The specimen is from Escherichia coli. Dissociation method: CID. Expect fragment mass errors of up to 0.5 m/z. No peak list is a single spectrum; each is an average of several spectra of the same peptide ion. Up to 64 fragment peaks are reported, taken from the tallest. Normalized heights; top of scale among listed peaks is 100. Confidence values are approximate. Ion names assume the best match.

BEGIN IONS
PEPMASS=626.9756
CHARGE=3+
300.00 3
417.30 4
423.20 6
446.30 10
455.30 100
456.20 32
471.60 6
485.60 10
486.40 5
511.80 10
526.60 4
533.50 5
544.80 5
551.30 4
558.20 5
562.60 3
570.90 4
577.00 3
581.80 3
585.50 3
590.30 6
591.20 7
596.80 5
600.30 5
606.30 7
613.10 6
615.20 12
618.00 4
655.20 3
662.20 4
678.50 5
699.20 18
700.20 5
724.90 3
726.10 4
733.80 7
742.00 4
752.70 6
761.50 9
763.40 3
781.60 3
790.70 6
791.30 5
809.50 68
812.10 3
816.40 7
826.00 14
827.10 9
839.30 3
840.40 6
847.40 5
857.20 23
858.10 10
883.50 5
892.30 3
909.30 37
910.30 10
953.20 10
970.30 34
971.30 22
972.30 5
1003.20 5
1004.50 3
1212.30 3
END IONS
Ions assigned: 699.20 -> y6; 812.10 -> y7; 909.30 -> y8; 455.30 -> y8^2; 511.80 -> y9^2; 826.00 -> y15^2; 300.00 -> b3; 655.20 -> b6; 857.20 -> b8; 970.30 -> b9; 485.60 -> b9^2; 446.30 -> y8-H2O^2; 839.30 -> b8-H2O; 700.20 -> y6 13C; 858.10 -> b8 13C; 910.30 -> y8 13C; 971.30 -> b9 13C
Candidate: DLALNQAMIPLGSC(cam)TM(ox)K
Confidence: firm, 99%
Close rivals: -
PTMs: carbamidomethylation on C14 and oxidation on M16; Share of listed intensity explained: 49%; Protein's organism: Escherichia coli; Stretches of unproven order: D1-L2, L4-Q6, A7-M8, G12-K17